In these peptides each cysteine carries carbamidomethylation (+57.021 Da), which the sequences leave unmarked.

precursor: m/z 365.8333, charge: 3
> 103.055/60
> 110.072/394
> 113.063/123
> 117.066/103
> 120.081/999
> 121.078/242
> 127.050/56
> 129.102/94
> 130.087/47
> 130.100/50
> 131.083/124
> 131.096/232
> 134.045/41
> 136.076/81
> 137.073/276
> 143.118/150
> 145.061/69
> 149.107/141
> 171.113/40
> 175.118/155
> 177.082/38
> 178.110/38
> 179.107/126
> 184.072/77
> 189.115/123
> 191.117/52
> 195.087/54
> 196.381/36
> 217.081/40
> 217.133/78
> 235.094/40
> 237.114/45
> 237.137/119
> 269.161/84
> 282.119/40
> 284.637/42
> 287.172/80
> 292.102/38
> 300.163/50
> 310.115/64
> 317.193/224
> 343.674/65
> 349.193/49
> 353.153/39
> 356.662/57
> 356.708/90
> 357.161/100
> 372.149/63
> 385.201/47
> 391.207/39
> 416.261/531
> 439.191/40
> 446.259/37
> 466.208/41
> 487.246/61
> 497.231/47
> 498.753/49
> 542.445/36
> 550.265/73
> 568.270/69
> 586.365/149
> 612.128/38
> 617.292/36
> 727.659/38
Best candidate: FADGHPVHTD (prob. 65%) / other (prob. 35%)
Observed mass: 1094.478 Da
Fragment annotation:
mz,ion
134.045,y1+
235.094,y2+
372.149,y3+
568.270,y5+
284.637,y5++
439.191,y8++
217.081,y2-H2O+
550.265,y5-H2O+
191.117,a2+
310.115,int. DGH
391.207,int. GHPV
110.072,H immonium
120.081,F immonium

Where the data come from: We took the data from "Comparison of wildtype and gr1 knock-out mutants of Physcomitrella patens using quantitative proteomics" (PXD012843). Sample: Physcomitrium patens. Experimental condition: material: protonema; treatment: low light; mixed genotypes: wild type background (plastid roGFP2 sensor line) and gr1 knockout. For digestion, trypsin was used. Fragment spectra were generated by HCD and measured on Q Exactive.